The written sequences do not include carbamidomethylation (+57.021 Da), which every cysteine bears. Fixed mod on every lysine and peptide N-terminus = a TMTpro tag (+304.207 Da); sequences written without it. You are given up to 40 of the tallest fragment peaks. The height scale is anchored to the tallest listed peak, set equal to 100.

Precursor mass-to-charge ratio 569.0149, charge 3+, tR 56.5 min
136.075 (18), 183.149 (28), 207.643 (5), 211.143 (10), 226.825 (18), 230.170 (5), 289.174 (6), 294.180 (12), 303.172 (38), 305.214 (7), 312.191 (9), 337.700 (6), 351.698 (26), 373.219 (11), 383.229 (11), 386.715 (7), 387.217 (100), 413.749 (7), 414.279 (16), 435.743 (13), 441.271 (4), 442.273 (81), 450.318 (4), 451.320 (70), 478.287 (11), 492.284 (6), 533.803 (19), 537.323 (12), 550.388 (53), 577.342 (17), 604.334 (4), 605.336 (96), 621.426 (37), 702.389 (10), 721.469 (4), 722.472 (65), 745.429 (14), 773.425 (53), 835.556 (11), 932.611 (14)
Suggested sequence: HYPAPITAVK
Confidence: 0.99
Calculated mass: 1704.0220 Da | Error: +0.5 ppm | Matched intensity: 89% | Bond coverage: 9 of 9 | Neutral mass: 1704.023 Da | Residues the ladder does not order: none
Fragment annotation: {"y(1) +K": 451.32, "y(2) +V": 550.39, "y(3) +A": 621.43, "y(4) +T": 722.47, "y(5) +I": 835.56, "y(6) +P": 932.61, "b(1) +H": 442.27, "b(2) +Y": 605.34, "b(2)++": 303.17, "b(3) +P": 702.39, "b(3)++": 351.70, "b(4) +A": 773.43, "b(4)++": 387.22, "b(5)++ +P": 435.74, "b(6)++ +I": 492.28, "b(7)-H2O++": 533.80, "a(1)": 414.28, "a(2)": 577.34, "a(4)": 745.43, "int. PI-CO": 183.15, "int. PI": 211.14, "int. PIT-H2O": 294.18, "int. PIT": 312.19, "int. APIT": 383.23, "immonium Y": 136.08, "tag ion": 305.21}

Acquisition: Digest: trypsin. The instrument used was Orbitrap Fusion Lumos.